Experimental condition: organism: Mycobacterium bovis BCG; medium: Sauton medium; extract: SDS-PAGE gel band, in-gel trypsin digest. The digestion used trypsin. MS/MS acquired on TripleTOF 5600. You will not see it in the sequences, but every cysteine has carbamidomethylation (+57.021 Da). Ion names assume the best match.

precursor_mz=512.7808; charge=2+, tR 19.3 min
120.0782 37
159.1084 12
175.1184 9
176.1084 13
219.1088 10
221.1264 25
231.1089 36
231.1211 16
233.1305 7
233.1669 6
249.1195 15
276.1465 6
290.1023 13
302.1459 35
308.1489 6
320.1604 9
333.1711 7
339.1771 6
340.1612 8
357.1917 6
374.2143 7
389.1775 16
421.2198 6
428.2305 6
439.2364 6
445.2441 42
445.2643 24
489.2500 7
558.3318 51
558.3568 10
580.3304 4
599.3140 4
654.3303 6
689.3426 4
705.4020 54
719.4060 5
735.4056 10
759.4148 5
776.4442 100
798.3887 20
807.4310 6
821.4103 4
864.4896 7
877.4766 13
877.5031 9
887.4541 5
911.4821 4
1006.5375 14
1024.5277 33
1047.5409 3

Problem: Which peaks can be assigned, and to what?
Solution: 175.1184 y1, 374.2143 y3, 445.2441 y4, 558.3318 y5, 705.4020 y6, 776.4442 y7, 877.4766 y8, 249.1195 b2, 320.1604 b3, 357.1917 y3-NH3, 428.2305 y4-NH3, 759.4148 y7-NH3, 231.1089 b2-H2O, 302.1459 b3-H2O, 221.1264 a2, 120.0782 immonium F

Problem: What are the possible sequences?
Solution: FTAFLAQAR
Estimated confidence: confident

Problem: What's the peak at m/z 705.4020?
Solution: Ion: y6. m/z: 705.4020. Corresponds to the last 6 residues (FLAQAR), charge 1+.

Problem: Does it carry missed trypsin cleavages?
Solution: No missed sites.

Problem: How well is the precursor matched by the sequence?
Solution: Since the calculated m/z is 512.7824, the error works out to -3.0 ppm.